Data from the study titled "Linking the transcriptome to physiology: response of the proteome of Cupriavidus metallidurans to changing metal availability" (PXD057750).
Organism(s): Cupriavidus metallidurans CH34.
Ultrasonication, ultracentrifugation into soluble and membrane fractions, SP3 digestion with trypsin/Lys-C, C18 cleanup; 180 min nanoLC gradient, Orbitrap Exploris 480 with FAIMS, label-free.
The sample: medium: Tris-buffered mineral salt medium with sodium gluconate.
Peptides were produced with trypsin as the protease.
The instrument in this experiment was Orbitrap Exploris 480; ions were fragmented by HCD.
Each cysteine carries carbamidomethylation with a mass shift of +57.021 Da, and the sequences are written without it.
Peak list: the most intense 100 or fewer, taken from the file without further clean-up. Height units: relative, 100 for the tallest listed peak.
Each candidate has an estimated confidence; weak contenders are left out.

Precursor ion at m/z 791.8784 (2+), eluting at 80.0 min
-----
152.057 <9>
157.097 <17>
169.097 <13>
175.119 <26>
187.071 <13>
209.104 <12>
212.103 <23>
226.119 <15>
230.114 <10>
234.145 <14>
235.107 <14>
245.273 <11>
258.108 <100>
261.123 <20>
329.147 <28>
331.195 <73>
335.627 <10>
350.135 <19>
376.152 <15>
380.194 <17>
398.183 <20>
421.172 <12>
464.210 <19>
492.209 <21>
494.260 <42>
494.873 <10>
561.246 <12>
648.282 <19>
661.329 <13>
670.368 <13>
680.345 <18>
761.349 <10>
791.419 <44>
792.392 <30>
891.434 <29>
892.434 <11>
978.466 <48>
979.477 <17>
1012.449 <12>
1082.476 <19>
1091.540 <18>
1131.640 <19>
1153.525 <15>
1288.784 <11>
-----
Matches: {"AADAYISPNWYPSK": "99%"}
Precursor error: -2.6 ppm; Bonds covered: 9 of 13; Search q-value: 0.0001; Observed mass: 1581.742 Da; Order taken from the database: A1-D3, P8-N9, S13-K14
Peak annotations: 187.071 [int AD], 212.103 [int PN], 230.114 [a3], 234.145 [y2], 235.107 [int AY], 258.108 [b3], 261.123 [int YP], 329.147 [b4], 331.195 [y3], 350.135 [int DAY], 398.183 [int PNW], 421.172 [int ADAY], 464.210 [a5], 492.209 [b5], 494.260 [y4], 561.246 [int PNWY], 680.345 [y5], 891.434 [y7], 892.434 [y7+i], 978.466 [y8], 979.477 [y8+i], 1091.540 [y9]